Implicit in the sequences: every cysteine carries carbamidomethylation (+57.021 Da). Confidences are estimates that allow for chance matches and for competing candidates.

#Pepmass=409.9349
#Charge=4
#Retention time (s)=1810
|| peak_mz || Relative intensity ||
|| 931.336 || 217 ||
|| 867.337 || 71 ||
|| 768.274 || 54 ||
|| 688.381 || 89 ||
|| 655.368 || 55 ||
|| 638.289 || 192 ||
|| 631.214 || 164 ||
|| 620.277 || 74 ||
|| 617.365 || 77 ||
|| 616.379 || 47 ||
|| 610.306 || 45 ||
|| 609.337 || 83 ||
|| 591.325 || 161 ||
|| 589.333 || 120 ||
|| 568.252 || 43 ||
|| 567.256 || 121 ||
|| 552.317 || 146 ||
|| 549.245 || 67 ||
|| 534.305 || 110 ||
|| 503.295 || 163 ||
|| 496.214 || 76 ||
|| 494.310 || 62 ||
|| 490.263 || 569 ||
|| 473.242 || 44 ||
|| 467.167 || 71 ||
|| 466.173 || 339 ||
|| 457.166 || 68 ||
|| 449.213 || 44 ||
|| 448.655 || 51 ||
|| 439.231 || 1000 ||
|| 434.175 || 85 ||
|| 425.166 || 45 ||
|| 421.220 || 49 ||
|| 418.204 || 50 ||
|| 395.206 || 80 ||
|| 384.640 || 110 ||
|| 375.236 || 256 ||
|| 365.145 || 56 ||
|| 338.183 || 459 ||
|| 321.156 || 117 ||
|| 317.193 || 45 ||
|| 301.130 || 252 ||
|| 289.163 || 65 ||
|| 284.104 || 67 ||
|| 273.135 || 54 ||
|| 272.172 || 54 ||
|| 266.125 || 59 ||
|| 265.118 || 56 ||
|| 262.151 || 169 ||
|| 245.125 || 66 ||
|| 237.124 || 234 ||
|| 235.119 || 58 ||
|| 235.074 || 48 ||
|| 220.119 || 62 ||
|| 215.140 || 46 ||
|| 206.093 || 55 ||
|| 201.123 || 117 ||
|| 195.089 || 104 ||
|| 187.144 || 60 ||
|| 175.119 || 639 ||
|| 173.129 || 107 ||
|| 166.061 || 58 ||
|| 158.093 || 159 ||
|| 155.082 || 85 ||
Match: YHGHSM(+15.99)SDPGLTYR (almost certain, 98%)
PTMs: oxidation on M6 | Molecular formula: C70H101N21O23S | Calculated mass: 1635.7100 Da | Precursor error: +0.3 ppm | Intensity explained: 56% | Measured neutral mass: 1635.710 Da
Marked peaks: internal-PG at 155.082, y1-NH3+ at 158.093, y1+ at 175.119, internal-LT-CO at 187.144, internal-HG at 195.089, internal-LT at 215.140, y3++ at 220.119, internal-SM(+15.99) at 235.074, internal-TY-CO at 237.124, internal-TY at 265.118, a2+ at 273.135, b2+ at 301.130, y2-NH3+ at 321.156, y2+ at 338.183, b6++ at 365.145, y3-H2O+ at 421.220, y3+ at 439.231, b8-H2O++ at 457.166, b8++ at 466.173, y4-H2O+ at 534.305, y4+ at 552.317, y5-H2O+ at 591.325, y5+ at 609.337, y6-H2O+ at 688.381, b8-CH4SO+ at 867.337, b8+ at 931.336

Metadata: The digest was prepared with trypsin. Instrument | Q Exactive.